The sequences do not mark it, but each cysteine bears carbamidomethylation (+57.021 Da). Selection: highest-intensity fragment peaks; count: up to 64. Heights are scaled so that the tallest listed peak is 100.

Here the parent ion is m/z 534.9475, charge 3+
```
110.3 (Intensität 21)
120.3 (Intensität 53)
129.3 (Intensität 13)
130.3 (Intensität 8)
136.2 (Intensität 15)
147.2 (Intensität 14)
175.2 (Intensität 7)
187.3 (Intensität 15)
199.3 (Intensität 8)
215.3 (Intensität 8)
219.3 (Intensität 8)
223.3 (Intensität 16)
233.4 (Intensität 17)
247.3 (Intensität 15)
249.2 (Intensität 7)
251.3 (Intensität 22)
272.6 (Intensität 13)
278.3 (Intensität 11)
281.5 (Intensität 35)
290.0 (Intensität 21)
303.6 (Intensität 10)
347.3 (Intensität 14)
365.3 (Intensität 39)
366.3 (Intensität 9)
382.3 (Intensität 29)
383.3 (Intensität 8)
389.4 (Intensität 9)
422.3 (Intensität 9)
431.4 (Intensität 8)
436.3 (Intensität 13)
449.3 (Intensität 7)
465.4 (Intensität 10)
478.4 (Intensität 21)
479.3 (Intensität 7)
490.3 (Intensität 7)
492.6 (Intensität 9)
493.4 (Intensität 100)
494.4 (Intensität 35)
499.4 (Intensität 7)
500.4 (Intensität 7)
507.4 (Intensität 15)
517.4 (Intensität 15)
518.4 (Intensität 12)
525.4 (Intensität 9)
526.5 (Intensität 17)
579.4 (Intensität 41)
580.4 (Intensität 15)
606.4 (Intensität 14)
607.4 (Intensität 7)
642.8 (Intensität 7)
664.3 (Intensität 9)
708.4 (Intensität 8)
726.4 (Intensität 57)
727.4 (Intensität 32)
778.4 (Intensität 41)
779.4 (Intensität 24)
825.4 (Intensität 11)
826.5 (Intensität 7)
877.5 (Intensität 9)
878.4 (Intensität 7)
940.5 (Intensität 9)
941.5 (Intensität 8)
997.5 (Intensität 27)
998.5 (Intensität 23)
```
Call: HINQIGDVFTLSMK [99%]
Modified residues: none
Calculated monoisotopic mass: 1601.8236 Da
Mass error: -1.8 ppm
Matched intensity: 63%
Bonds covered: 10 of 13
Residues whose order the peaks leave open: H1-I2, N3-Q4, L11-S12
Interpreted peaks:
```
110.3 (Intensität 21) (imm(H))
120.3 (Intensität 53) (imm(F))
129.3 (Intensität 13) (unassigned)
130.3 (Intensität 8) (unassigned)
136.2 (Intensität 15) (unassigned)
147.2 (Intensität 14) (y1)
175.2 (Intensität 7) (unassigned)
187.3 (Intensität 15) (unassigned)
199.3 (Intensität 8) (unassigned)
215.3 (Intensität 8) (unassigned)
219.3 (Intensität 8) (unassigned)
223.3 (Intensität 16) (a2)
233.4 (Intensität 17) (unassigned)
247.3 (Intensität 15) (b4++)
249.2 (Intensität 7) (unassigned)
251.3 (Intensität 22) (b2)
272.6 (Intensität 13) (unassigned)
278.3 (Intensität 11) (y2)
281.5 (Intensität 35) (unassigned)
290.0 (Intensität 21) (unassigned)
303.6 (Intensität 10) (unassigned)
347.3 (Intensität 14) (b3-H2O or y3-H2O)
365.3 (Intensität 39) (y3 or b3)
366.3 (Intensität 9) (unassigned)
382.3 (Intensität 29) (unassigned)
383.3 (Intensität 8) (unassigned)
389.4 (Intensität 9) (unassigned)
422.3 (Intensität 9) (unassigned)
431.4 (Intensität 8) (unassigned)
436.3 (Intensität 13) (unassigned)
449.3 (Intensität 7) (unassigned)
465.4 (Intensität 10) (a4)
478.4 (Intensität 21) (y4)
479.3 (Intensität 7) (y4 isotope)
490.3 (Intensität 7) (y9-H2O++)
492.6 (Intensität 9) (unassigned)
493.4 (Intensität 100) (b4)
494.4 (Intensität 35) (b4 isotope)
499.4 (Intensität 7) (y9++)
500.4 (Intensität 7) (unassigned)
507.4 (Intensität 15) (unassigned)
517.4 (Intensität 15) (unassigned)
518.4 (Intensität 12) (unassigned)
525.4 (Intensität 9) (unassigned)
526.5 (Intensität 17) (unassigned)
579.4 (Intensität 41) (y5)
580.4 (Intensität 15) (y5 isotope)
606.4 (Intensität 14) (b5)
607.4 (Intensität 7) (b5 isotope)
642.8 (Intensität 7) (unassigned)
664.3 (Intensität 9) (unassigned)
708.4 (Intensität 8) (y6-H2O)
726.4 (Intensität 57) (y6)
727.4 (Intensität 32) (y6 isotope)
778.4 (Intensität 41) (b7)
779.4 (Intensität 24) (b7 isotope)
825.4 (Intensität 11) (y7)
826.5 (Intensität 7) (y7 isotope)
877.5 (Intensität 9) (b8)
878.4 (Intensität 7) (unassigned)
940.5 (Intensität 9) (y8)
941.5 (Intensität 8) (unassigned)
997.5 (Intensität 27) (y9)
998.5 (Intensität 23) (unassigned)
```

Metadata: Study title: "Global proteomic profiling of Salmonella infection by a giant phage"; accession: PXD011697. The specimen is from Salmonella phage SPN3US. Experimental condition: material: cells; medium: M9CA medium with glucose. The protein sample was treated with trypsin for digestion. Instrument | Orbitrap Fusion Lumos. Fragment tolerance: 0.5 m/z.